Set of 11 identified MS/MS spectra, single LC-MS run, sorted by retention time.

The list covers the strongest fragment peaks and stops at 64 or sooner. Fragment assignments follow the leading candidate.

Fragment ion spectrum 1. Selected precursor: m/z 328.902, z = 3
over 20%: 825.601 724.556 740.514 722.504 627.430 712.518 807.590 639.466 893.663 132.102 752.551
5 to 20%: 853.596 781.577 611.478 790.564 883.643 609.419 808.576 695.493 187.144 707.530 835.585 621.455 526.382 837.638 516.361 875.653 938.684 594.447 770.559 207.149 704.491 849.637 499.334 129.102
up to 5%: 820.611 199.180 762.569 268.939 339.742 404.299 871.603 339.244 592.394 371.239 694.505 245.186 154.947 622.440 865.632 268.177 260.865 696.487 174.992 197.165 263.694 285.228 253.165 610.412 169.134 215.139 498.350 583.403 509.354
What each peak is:
- y1 +L, 132.102
- y2 +I, 245.186
- y6, 770.559
- y7 +L, 883.643
- b2 +TL, 215.139
- b3 +R, 371.239
- b4 +K, 499.334
- b5 +K, 627.430
- b6 +L, 740.514
- b7 +I, 853.596
- b5-H2O, 609.419
- b6-H2O, 722.504
- b7-H2O, 835.585
- a2, 187.144
- a6, 712.518
- a7, 825.601
- internal-LRKK, 526.382
Peptide: TLRKKLIL
How sure: 99%

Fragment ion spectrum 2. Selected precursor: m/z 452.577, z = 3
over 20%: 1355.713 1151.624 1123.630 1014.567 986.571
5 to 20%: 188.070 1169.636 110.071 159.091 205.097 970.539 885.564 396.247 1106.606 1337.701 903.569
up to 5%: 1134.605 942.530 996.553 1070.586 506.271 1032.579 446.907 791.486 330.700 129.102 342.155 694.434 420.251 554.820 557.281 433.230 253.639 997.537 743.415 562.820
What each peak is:
- y1 +W, 205.097
- y2 +H, 342.155
- b6, 743.415
- b9 +VTA, 1014.567
- b10 +H, 1151.624
- b9-H2O, 996.553
- b9-NH3, 997.537
- b10-NH3, 1134.605
- a9, 986.571
- a10, 1123.630
- prec, 1355.713
- H immonium, 110.071
- W immonium, 159.091
Peptide: RELTSRVTAHW
How sure: 90%

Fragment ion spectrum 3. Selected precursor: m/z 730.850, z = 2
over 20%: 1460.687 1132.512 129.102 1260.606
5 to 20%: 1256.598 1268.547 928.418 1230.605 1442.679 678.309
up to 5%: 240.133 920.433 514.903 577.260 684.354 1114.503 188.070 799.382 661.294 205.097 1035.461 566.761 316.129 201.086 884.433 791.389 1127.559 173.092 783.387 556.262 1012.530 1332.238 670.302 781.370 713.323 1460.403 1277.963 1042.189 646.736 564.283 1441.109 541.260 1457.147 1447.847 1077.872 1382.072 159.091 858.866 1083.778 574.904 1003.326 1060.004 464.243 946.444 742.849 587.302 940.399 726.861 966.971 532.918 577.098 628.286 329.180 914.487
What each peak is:
- y1 +W, 205.097
- y4 +KDE, 577.260
- y5 +T, 678.309
- y6 +I, 791.389
- y7 +E, 920.433
- y8 +D, 1035.461
- y9 +P, 1132.512
- y9++, 566.761
- y10 +K, 1260.606
- b2 +AE, 201.086
- b3 +K, 329.180
- b5 +PD, 541.260
- b6 +E, 670.302
- b7 +I, 783.387
- b8 +T, 884.433
- b9 +K, 1012.530
- b10 +D, 1127.559
- b10++, 564.283
- b11 +E, 1256.598
- y2-H2O, 316.129
- y9-H2O, 1114.503
- a2, 173.092
- prec, 1460.687
- internal-PDEIT, 556.262
- internal-PDEITK, 684.354
- W immonium, 159.091
Peptide: AEKPDEITKDEW
How sure: 99%

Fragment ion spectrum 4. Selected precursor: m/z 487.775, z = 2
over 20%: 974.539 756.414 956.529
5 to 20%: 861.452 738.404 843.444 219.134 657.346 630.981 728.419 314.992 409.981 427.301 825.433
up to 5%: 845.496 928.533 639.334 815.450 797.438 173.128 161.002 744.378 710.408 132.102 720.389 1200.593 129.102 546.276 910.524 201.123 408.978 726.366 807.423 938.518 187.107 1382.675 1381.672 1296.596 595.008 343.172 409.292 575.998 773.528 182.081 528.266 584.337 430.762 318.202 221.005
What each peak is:
- y1 +L, 132.102
- y2 +S, 219.134
- y3 +V, 318.202
- y7, 845.496
- b3 +EGR, 343.172
- b5 +WK, 657.346
- b6 +V, 756.414
- b7 +S, 843.444
- y2-H2O, 201.123
- b5-H2O, 639.334
- b6-H2O, 738.404
- b7-H2O, 825.433
- a6, 728.419
- a7, 815.450
- prec, 974.539
Peptide: EGRWKVSL
How sure: 99%

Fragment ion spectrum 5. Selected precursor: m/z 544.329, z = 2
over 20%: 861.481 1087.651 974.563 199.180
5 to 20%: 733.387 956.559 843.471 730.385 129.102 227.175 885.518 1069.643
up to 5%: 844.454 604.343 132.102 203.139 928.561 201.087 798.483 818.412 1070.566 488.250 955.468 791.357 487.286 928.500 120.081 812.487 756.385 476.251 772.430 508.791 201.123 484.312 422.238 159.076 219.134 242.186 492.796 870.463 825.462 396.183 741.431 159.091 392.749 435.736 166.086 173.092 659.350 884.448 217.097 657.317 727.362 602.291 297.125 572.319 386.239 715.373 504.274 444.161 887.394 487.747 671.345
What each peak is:
- y1 +L, 132.102
- y2 +A, 203.139
- y4 +WS, 476.251
- y5 +K, 604.343
- y6 +E, 733.387
- y7 +K, 861.481
- y8 +L, 974.563
- b2 +IL, 227.175
- b4 +KE, 484.312
- b6 +KW, 798.483
- b7 +S, 885.518
- b8 +A, 956.559
- y6-H2O, 715.373
- y7-H2O, 843.471
- y7-NH3, 844.454
- y7-H2O++, 422.238
- a2, 199.180
- a8, 928.561
- prec, 1087.651
- internal-SA, 159.076
- internal-LK, 242.186
- internal-KEK, 386.239
- internal-KEKW, 572.319
- W immonium, 159.091
Peptide: ILKEKWSAL
How sure: 99%

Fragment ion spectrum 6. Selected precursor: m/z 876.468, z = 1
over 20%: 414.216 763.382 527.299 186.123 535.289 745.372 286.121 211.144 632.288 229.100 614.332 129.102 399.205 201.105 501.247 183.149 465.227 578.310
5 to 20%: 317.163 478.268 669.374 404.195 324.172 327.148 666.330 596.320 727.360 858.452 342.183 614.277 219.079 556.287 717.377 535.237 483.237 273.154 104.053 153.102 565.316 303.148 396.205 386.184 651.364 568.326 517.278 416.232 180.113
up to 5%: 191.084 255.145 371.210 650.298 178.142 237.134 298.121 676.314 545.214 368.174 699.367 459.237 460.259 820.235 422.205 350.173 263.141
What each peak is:
- y2 +ML, 263.141
- y3 +S, 350.173
- y4 +K, 478.268
- y5 +G, 535.289
- y6 +M, 666.330
- y7 +P, 763.382
- b2 +IP, 211.144
- b3 +M, 342.183
- b4 +G, 399.205
- b5 +K, 527.299
- b6 +S, 614.332
- b7 +M, 745.372
- y4-H2O, 460.259
- y5-H2O, 517.278
- b6-H2O, 596.320
- b7-H2O, 727.360
- a2, 183.149
- a4, 371.210
- a7, 717.377
- prec-H2O, 858.452
- internal-GK, 186.123
- internal-SM-CO, 191.084
- internal-PM-CO, 201.105
- internal-SM, 219.079
- internal-PM, 229.100
- internal-GKS-H2O, 255.145
- internal-GKS, 273.154
- internal-PMG, 286.121
- internal-MGK, 317.163
- internal-MGKS, 404.195
- internal-PMGK, 414.216
- internal-PMGKS, 501.247
- internal-PMGKSM, 632.288
- M immonium, 104.053
Peptide: IPMGKSML
How sure: 99%

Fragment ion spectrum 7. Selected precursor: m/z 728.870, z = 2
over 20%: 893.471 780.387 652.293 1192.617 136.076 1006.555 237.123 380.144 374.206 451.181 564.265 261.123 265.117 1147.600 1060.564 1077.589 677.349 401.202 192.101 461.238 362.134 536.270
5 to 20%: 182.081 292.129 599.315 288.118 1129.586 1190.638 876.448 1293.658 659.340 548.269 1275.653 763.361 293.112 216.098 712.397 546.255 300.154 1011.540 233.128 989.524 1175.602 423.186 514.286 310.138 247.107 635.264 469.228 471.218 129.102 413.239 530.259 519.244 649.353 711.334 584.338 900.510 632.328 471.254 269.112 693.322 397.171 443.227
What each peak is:
- y1 +Y, 182.081
- y2 +Q, 310.138
- y3 +S, 397.171
- y6 +PSA, 652.293
- y7 +K, 780.387
- y8 +L, 893.471
- y9 +L, 1006.555
- y10 +A, 1077.589
- y11 +D, 1192.617
- y12 +T, 1293.658
- b2 +YT, 265.117
- b3 +D, 380.144
- b4 +A, 451.181
- b5 +L, 564.265
- b6 +L, 677.349
- b9 +KPS, 989.524
- b10 +A, 1060.564
- b11 +S, 1147.600
- b12 +Q, 1275.653
- y2-H2O, 292.129
- y2-NH3, 293.112
- y6-NH3, 635.264
- y7-NH3, 763.361
- y8-NH3, 876.448
- b2-H2O, 247.107
- b3-H2O, 362.134
- b5-H2O, 546.255
- b6-H2O, 659.340
- b11-H2O, 1129.586
- a2, 237.123
- a4, 423.186
- a5, 536.270
- a6, 649.353
- internal-SQ, 216.098
- internal-TDA, 288.118
- internal-DAL, 300.154
- internal-TDAL, 401.202
- internal-DALL, 413.239
- internal-PSASQ, 471.218
- Y immonium, 136.076
Peptide: YTDALLKPSASQY
How sure: 99%

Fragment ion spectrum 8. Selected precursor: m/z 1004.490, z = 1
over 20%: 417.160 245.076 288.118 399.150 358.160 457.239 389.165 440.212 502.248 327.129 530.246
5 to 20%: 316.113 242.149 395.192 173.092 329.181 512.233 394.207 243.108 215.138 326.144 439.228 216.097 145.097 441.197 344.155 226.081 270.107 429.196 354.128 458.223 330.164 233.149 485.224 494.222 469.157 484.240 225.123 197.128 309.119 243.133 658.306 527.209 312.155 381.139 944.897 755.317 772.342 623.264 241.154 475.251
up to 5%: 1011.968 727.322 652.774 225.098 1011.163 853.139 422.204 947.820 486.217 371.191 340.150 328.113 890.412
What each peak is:
- y2 +TL, 233.149
- y4 +QN, 475.251
- b2 +TA, 173.092
- b3 +D, 288.118
- b4 +E, 417.160
- b5 +I, 530.246
- b6 +Q, 658.306
- b7 +N, 772.342
- y2-H2O, 215.138
- y3-H2O, 329.181
- y4-H2O, 457.239
- y4-NH3, 458.223
- b4-H2O, 399.150
- b5-H2O, 512.233
- b7-NH3, 755.317
- a2, 145.097
- a4, 389.165
- a5, 502.248
- internal-ADE, 316.113
- internal-QNT-H2O, 326.144
- internal-DEI-H2O, 340.150
- internal-QNT, 344.155
- internal-DEI, 358.160
- internal-EIQ, 371.191
- internal-ADEI, 429.196
- internal-DEIQ, 486.217
Peptide: TADEIQNTL
How sure: 99%

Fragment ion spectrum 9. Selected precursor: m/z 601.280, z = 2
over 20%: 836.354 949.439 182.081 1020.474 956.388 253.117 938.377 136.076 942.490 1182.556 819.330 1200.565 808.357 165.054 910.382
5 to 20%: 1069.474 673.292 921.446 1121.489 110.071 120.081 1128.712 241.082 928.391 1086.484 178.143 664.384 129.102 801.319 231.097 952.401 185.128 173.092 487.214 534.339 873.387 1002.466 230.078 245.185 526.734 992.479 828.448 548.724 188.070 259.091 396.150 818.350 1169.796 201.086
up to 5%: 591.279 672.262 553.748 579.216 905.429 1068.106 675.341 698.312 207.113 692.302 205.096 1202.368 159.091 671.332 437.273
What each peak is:
- y1 +Y, 182.081
- y2 +A, 253.117
- b4, 487.214
- b5 +W, 673.292
- b6 +Y, 836.354
- b7 +L, 949.439
- b8 +A, 1020.474
- b6-H2O, 818.350
- b6-NH3, 819.330
- b8-H2O, 1002.466
- a6, 808.357
- a7, 921.446
- a8, 992.479
- internal-LA, 185.128
- internal-ND, 230.078
- internal-NDWY, 579.216
- Y immonium, 136.076
- W immonium, 159.091
Peptide: KENDWYLAY
How sure: 99%
Probable co-eluting peptide: EEHEFFHIL, charge 2, m/z 600.79; its peaks: y2 245.185, b2 259.091, b3 396.150, b5 672.262, b7 956.388, b8 1069.474

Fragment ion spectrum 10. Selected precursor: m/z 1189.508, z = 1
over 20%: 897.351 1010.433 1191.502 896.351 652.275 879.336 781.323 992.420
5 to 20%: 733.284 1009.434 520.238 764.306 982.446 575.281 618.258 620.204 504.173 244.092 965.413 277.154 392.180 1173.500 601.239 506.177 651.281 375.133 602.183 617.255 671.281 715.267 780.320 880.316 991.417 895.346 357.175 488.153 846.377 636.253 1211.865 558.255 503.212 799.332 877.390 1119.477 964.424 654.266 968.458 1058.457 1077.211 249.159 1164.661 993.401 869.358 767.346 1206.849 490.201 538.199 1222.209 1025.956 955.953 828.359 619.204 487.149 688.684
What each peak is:
- b2 +YL, 277.154
- b3 +D, 392.180
- b4 +Q, 520.238
- b5 +M, 651.281
- b6 +E, 780.320
- b7 +D, 895.346
- b4-NH3, 503.212
- a2, 249.159
- internal-LDQ, 357.175
- internal-DQM, 375.133
- internal-DQME, 504.173
Peptide: YLDQMEDLY
How sure: 99%

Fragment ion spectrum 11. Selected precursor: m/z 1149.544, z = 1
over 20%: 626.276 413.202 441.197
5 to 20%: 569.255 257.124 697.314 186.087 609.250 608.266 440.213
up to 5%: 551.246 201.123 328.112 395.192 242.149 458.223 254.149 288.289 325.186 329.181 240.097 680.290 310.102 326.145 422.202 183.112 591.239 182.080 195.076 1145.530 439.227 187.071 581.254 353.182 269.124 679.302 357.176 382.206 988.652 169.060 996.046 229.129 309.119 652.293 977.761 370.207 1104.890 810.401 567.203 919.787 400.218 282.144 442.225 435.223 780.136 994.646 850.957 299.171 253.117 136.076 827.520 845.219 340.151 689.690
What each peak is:
- y1 +Y, 182.080
- y2 +A, 253.117
- y3 +S, 340.151
- b3 +[-17.0265]-QTD, 328.112
- b4 +I, 441.197
- b5 +Q, 569.255
- b6 +G, 626.276
- b7 +A, 697.314
- b8 +L, 810.401
- y4-H2O, 435.223
- b5-H2O, 551.246
- b6-H2O, 608.266
- b6-NH3, 609.250
- b7-H2O, 679.302
- b7-NH3, 680.290
- a4, 413.202
- internal-LS-H2O, 183.112
- internal-QG, 186.087
- internal-LS, 201.123
- internal-IQ, 242.149
- internal-QGA, 257.124
- internal-IQG, 299.171
- internal-GALS, 329.181
- internal-DIQ, 357.176
- internal-IQGA, 370.207
- internal-TDIQ, 458.223
- Y immonium, 136.076
Peptide: [-17.0265]-QTDIQGALSAY
How sure: 99%

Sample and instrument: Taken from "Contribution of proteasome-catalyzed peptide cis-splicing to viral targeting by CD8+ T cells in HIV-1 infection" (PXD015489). The material is from Homo sapiens. Cells lysed, HLA-I complexes immunoprecipitated with W6/32, peptides acid-eluted, RP-HPLC fractionated (odd/even pools without beta2-microglobulin), label-free LC-MS/MS on Orbitrap Fusion Lumos with de novo sequencing. The sample: strain: C8166; material: T cell line cells; treatment: HIV-1 IIIB infection; extract: HLA class I-bound peptides (W6/32 immunoprecipitation). No protease step here; the peptides were measured undigested. Measurements were performed with Orbitrap Fusion Lumos as the instrument.